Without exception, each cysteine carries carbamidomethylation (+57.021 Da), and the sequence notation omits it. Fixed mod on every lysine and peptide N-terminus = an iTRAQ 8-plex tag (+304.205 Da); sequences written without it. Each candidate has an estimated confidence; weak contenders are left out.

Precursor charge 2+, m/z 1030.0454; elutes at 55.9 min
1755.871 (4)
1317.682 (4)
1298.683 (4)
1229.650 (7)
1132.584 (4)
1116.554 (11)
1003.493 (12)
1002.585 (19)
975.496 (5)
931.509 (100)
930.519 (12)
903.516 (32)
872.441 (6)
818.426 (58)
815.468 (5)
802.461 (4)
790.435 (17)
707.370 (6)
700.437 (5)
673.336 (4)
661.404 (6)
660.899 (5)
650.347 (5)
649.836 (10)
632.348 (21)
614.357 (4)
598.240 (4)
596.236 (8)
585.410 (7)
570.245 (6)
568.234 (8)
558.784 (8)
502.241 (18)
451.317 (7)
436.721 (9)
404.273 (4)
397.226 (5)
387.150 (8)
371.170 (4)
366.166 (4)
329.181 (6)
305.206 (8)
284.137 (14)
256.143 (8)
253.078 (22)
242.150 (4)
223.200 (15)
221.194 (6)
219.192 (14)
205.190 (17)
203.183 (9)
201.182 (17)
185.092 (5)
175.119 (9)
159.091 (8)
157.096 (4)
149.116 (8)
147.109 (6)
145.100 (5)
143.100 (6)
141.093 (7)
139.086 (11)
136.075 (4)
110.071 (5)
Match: TAHEEMIISPWLQSL
Probability correct: 0.70
Alternatives: none
Measured neutral mass: 2058.076 Da
Labelled peaks:
1755.871 (4) ?
1317.682 (4) ?
1298.683 (4) b9-H2O
1229.650 (7) b8
1132.584 (4) ?
1116.554 (11) b7
1003.493 (12) b6
1002.585 (19) ?
975.496 (5) ?
931.509 (100) ?
930.519 (12) ?
903.516 (32) ?
872.441 (6) b5
818.426 (58) ?
815.468 (5) ?
802.461 (4) ?
790.435 (17) ?
707.370 (6) b10++
700.437 (5) ?
673.336 (4) ?
661.404 (6) ?
660.899 (5) ?
650.347 (5) ?
649.836 (10) b9-H2O++
632.348 (21) ?
614.357 (4) b3
598.240 (4) ?
596.236 (8) ?
585.410 (7) ?
570.245 (6) ?
568.234 (8) ?
558.784 (8) b7++
502.241 (18) ?
451.317 (7) ?
436.721 (9) ?
404.273 (4) ?
397.226 (5) int(PWL)
387.150 (8) ?
371.170 (4) int(SPW)
366.166 (4) ?
329.181 (6) y3-H2O
305.206 (8) ?
284.137 (14) ?
256.143 (8) ?
253.078 (22) ?
242.150 (4) ?
223.200 (15) ?
221.194 (6) ?
219.192 (14) ?
205.190 (17) ?
203.183 (9) ?
201.182 (17) ?
185.092 (5) ?
175.119 (9) ?
159.091 (8) imm(W)
157.096 (4) ?
149.116 (8) ?
147.109 (6) ?
145.100 (5) ?
143.100 (6) ?
141.093 (7) ?
139.086 (11) ?
136.075 (4) ?
110.071 (5) imm(H)

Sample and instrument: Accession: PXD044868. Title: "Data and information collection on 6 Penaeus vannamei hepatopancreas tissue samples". Species sampled: Penaeus vannamei. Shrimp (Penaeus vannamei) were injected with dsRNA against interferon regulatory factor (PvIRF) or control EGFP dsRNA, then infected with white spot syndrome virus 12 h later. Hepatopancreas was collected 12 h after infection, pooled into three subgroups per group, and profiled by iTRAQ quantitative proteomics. Experimental condition: material: hepatopancreas; treatment: white spot syndrome virus infection; time: 12 h post infection. For digestion, trypsin was used. Data acquired on Q Exactive HF.